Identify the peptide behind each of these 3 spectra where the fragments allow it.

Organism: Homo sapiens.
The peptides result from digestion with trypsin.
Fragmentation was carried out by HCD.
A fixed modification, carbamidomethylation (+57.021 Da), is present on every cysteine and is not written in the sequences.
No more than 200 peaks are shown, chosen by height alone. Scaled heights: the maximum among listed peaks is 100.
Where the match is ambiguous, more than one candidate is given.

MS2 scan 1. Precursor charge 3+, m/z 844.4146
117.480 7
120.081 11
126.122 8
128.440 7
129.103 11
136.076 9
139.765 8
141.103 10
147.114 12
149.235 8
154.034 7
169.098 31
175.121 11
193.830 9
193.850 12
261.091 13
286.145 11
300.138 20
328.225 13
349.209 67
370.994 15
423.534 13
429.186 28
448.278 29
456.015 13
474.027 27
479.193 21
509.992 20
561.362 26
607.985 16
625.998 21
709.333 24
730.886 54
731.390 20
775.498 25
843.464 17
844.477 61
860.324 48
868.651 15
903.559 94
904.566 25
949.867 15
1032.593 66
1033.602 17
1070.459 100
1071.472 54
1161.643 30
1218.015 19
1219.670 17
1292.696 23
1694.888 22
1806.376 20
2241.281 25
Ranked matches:
* VDSDHCFPLPAMEEGATILVTTK, 90%
Chemical formula: C110H175N27O37S2 | Order not fixed by the main ion series: V1-L9, P10-A11, G15-A16, T17-I18
Explained peaks:
903.559 → y9
349.209 → y3
1032.593 → y10
730.886 → y14^2+
1161.643 → y11
448.278 → y4
561.362 → y5
775.498 → y7
904.566 → y9 13C
1292.696 → y12
300.138 → internal-PAM
731.390 → y14^2+ 13C
1033.602 → y10 13C
328.225 → internal-TIL
147.114 → y1
129.103 → y1-18
120.081 → F immonium

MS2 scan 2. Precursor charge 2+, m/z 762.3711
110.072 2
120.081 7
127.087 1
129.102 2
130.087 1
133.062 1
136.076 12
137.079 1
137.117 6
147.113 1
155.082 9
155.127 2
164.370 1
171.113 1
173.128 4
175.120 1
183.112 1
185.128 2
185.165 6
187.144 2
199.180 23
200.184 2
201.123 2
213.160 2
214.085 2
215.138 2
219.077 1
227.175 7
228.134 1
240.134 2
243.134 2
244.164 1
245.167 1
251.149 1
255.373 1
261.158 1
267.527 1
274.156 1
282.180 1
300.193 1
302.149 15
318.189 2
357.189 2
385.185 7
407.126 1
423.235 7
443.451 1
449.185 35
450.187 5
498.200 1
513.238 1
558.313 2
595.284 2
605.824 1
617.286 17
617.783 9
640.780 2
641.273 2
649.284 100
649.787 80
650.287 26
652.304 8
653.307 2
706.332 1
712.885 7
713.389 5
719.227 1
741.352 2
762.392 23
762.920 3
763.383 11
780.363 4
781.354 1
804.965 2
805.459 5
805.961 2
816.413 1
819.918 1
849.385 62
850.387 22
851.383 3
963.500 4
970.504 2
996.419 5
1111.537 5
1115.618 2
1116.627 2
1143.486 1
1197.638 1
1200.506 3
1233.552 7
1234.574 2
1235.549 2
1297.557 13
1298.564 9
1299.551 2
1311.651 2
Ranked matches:
* LLEGN[Deamidated]FSLCVENK, 55%
* other, 45%
Explained peaks:
649.284 → y11^2+
649.787 → y11^2+ 13C
650.287 → y11^2+ 13C2
199.180 → a2
1297.557 → y11
1298.564 → y11 13C
227.175 → b2
120.081 → F immonium
640.780 → y11-17^2+
129.102 → y1-18
200.184 → a2 13C
261.158 → y2
147.113 → y1
130.087 → y1-17

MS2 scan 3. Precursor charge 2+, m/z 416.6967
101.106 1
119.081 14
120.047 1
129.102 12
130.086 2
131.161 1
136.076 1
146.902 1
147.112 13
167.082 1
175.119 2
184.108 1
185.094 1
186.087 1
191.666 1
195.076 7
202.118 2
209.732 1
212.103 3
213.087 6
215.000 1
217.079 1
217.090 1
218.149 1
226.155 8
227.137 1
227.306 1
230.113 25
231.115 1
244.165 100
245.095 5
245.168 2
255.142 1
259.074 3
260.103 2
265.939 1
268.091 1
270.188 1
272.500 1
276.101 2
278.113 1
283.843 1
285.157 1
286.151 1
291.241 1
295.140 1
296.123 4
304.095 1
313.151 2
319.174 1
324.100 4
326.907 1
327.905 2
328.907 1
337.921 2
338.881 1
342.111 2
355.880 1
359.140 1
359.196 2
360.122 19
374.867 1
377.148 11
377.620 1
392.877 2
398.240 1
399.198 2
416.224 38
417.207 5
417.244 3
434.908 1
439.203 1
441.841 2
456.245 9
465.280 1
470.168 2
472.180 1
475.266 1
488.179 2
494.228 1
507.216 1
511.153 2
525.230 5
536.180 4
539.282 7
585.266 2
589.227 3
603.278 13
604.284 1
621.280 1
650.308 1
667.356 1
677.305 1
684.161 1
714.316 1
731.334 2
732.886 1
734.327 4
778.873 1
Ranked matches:
* TQM[Oxidation]PDPK, 99%
Chemical formula: C34H57N9O13S | Order not fixed by the main ion series: none
Explained peaks:
244.165 → y2
230.113 → b2
360.122 → b3-17
603.278 → y5
147.112 → y1
129.102 → y1-18
377.148 → b3
456.245 → y4
226.155 → y2-18
539.282 → y5-64
213.087 → b2-17
525.230 → b5-64
245.095 → internal-M[Oxidation]P
212.103 → b2-18
589.227 → b5
245.168 → y2 13C
130.086 → y1-17
731.334 → y6
313.151 → b3-64
488.179 → internal-QM[Oxidation]PD
359.196 → y3
276.101 → internal-QM[Oxidation]
585.266 → y5-18
202.118 → a2
359.140 → b3-18
604.284 → y5 13C
714.316 → y6-17
101.106 → K immonium
227.137 → y2-17
231.115 → b2 13C